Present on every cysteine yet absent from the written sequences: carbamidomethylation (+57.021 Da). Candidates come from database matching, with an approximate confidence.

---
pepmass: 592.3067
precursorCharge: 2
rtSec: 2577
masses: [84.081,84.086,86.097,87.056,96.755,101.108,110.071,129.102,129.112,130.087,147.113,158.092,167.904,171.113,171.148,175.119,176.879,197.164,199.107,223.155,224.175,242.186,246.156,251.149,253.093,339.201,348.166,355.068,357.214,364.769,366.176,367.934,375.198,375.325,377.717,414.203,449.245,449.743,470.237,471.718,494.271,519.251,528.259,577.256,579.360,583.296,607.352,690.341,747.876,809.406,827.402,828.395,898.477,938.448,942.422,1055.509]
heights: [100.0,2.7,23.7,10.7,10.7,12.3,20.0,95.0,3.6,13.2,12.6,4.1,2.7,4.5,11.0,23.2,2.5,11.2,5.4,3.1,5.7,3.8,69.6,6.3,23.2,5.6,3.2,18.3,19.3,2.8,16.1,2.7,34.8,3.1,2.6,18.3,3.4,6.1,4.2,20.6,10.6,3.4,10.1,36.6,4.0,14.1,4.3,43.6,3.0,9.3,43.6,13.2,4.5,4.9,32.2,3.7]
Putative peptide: KLDHLSDEAR
Chance of being right: 0.99
Modified residues: none
Calculated mass: 1182.5993 Da
Error: -0.4 ppm
Bond coverage: 8 of 9
Annotation: 84.081: Imm-K-NH3 | 86.097: Imm-L/I | 101.108: a1 | 110.071: Imm-H | 129.112: Imm-R | 158.092: y1-NH3 | 175.119: y1 | 223.155: int. HL-CO | 224.175: b2-H2O | 242.186: b2 | 246.156: y2 | 251.149: int. HL | 253.093: int. DH | 339.201: b3-H2O | 357.214: b3 | 366.176: int. LDH | 375.198: y3 | 414.203: y7^2 | 471.718: y8^2 | 494.271: b4 | 519.251: y9-H2O^2 | 528.259: y9^2 | 577.256: y5 | 579.360: a5 | 583.296: precursor-H2O^2 | 607.352: b5 | 690.341: y6 | 809.406: b7 | 827.402: y7 | 938.448: b8 | 942.422: y8 | 1055.509: y9

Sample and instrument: The sample was taken from Trichoplax sp. H2. Sample conditions: material: whole animals. The enzyme used for digestion was trypsin. These are HCD spectra acquired on Q Exactive.